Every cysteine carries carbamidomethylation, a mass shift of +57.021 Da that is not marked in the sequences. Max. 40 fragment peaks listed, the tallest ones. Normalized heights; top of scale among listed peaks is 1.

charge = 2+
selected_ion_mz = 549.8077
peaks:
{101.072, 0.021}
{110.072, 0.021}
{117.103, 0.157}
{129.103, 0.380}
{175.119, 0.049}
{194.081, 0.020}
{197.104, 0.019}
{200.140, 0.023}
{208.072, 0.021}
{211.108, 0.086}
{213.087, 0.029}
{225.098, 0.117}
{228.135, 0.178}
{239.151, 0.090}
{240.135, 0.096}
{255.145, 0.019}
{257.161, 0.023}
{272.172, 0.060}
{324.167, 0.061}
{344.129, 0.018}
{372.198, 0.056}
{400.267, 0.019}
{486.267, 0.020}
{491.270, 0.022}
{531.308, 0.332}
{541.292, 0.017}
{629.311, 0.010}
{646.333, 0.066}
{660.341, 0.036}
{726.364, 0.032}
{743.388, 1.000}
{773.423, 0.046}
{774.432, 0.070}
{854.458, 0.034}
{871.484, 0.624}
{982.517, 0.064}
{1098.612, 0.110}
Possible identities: {"VQKPDMKPR": "99%"}
Elemental formula: C47H83N15O13S
Calculated mass: 1097.6015 Da
Mass error: -0.6 ppm
Matched intensity: 72%
Backbone bonds with an ion: 7 of 8
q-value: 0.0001
Taxon: Homo sapiens
Precursor neutral mass: 1097.601 Da
Identified fragments: y1 +R = 175.12, y2 +P = 272.17, y3 +K = 400.27, y4 +M = 531.31, y5 +D = 646.33, y6 +P = 743.39, y6(2+) = 372.20, y7 +K = 871.48, b2 +VQ = 228.14, y2-NH3 = 255.15, y5-NH3 = 629.31, y6-NH3 = 726.36, y7-NH3 = 854.46, y8-NH3 = 982.52, y8-H2O(2+) = 491.27, b2-NH3 = 211.11, a2 = 200.14, prec-NH3(2+) = 541.29, prec = 1098.61, internal PD = 213.09, internal QK = 257.16, internal PDM = 344.13, immonium Q = 101.07

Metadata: Sample species: Homo sapiens. Affinity-based chemoproteomics was used to find protein targets of the G9a/GLP inhibitor UNC0638 and its inactive control UNC0737. A biotinylated UNC0638 analogue on streptavidin beads enriched binders from MCF7 or PBMC lysates pre-incubated with DMSO, UNC0638 or UNC0737 as competitors. Sample details: strain: peripheral blood mononuclear cells; material: whole cell lysate; extract: affinity pull-down on immobilised UNC0965 (biotinylated UNC0638). Enzymatic digestion was performed using trypsin. Tandem mass spectra were obtained on Q Exactive. Fragment m/z values are singly charged equivalents where a charge could be assigned, and as recorded otherwise.